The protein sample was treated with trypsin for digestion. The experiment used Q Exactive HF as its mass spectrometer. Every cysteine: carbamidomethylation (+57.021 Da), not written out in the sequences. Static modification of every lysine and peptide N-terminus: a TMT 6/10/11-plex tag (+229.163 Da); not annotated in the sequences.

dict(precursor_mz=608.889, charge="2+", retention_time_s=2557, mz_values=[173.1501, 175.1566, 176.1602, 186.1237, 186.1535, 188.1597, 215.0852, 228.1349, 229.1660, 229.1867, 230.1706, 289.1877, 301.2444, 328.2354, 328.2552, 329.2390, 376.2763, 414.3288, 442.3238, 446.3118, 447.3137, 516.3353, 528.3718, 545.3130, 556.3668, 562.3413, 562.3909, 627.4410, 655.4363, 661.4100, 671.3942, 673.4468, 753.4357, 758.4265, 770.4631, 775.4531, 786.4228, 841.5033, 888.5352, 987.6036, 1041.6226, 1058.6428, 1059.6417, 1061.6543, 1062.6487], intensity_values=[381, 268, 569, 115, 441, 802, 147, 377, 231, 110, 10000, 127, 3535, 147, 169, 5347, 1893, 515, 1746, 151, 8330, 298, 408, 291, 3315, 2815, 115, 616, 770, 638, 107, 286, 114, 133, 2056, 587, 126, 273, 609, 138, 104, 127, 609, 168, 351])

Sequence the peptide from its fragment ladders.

The precursor's neutral mass is 1215.763 Da, given m/z 608.889 and charge 2+.

y fragments, read from the C-terminus, starting with one water and one proton (19.018):
y1 376.2763: +357.2585 = K(+229.16)
y2 447.3137: +71.0374 = A
y3 562.3413: +115.0276 = possibly D
y4 661.4100: +99.0687 = V
y5 775.4531: +114.0431 = N
y6 888.5352: +113.0821 = L/I
Difference between MH+ and the last y ion: 328.24 = V with the terminal +229.16

b series, N-terminal residue first, counted from a proton (1.007):
b1 329.2390: +328.2317 = V with the terminal +229.16
b2 442.3238: +113.0848 = L/I
b3 556.3668: +114.0430 = N
b4 655.4363: +99.0695 = V
b5 770.4631: +115.0268 = possibly D
b6 841.5033: +71.0402 = A
From the last b ion to the whole peptide (MH+ - H2O): 357.26 = K(+229.16)

The steps fix VLNV[115.0268]AK, where a mass stands for residues that they leave open. Any L could be I.

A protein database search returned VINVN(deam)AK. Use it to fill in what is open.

N(deam) accounts for the 115.0268 gap (calc. 115.027).
Its calculated mass is 1215.759 Da, and the precursor gives 1215.763.

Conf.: near certain, 99%
Ions assigned:
- int IN, 228.1349
- cleaved tag, 230.1706
- a1, 301.2444
- b1, 329.2390
- y1, 376.2763
- a2, 414.3288
- b2, 442.3238
- y2, 447.3137
- a3, 528.3718
- y3-NH3, 545.3130
- b3, 556.3668
- y3, 562.3413
- a4, 627.4410
- b4, 655.4363
- y4, 661.4100
- b5-NH3, 753.4357
- y5-NH3, 758.4265
- b5, 770.4631
- y5, 775.4531
- b6, 841.5033
- y6, 888.5352